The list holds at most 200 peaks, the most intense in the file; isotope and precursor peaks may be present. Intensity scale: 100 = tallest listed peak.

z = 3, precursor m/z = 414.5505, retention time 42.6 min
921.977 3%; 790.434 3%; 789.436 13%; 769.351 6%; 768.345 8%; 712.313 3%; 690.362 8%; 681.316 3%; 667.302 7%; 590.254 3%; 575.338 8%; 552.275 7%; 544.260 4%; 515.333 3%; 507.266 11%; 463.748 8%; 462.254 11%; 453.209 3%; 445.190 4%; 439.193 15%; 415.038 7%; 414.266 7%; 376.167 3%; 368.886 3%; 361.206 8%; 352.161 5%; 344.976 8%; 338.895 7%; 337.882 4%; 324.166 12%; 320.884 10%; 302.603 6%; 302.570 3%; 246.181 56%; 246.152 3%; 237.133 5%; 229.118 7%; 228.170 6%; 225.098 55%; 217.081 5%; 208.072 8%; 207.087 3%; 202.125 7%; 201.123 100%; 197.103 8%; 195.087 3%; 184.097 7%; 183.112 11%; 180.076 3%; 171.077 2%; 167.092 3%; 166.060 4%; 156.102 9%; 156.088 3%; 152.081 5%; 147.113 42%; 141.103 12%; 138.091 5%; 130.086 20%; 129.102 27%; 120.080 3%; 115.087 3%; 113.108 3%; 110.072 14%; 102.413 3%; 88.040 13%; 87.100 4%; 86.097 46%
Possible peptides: {"DLSHVDLTDVK": "near certain"}
Error: -0.2 ppm
Species: Aspergillus brasiliensis
Observed mass: 1240.630 Da
Fragment annotation: 86.097 [immonium L/I], 87.100 [immonium L/I 13C], 88.040 [a1], 110.072 [immonium H], 129.102 [y1-18], 130.086 [y1-17], 147.113 [y1], 197.103 [internal SH-28], 201.123 [a2], 202.125 [a2 13C], 207.087 [internal SH-18], 217.081 [internal TD], 225.098 [internal SH], 228.170 [y2-18], 229.118 [b2], 237.133 [internal HV], 246.181 [y2], 324.166 [internal SHV], 352.161 [internal HVD], 361.206 [y3], 439.193 [internal SHVD], 445.190 [internal DLTD], 453.209 [b4], 462.254 [y4], 463.748 [y8^2], 507.266 [y9^2], 552.275 [b5], 575.338 [y5], 667.302 [b6], 690.362 [y6], 789.436 [y7], 790.434 [y7 13C]

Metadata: Source species: Aspergillus brasiliensis CBS 101740. Conditions of this sample: strain: CBS 101740; material: conidia; treatment: untreated control; dose: 0 J/cm2. Proteins were proteolysed with trypsin. For these measurements the instrument was Q Exactive HF.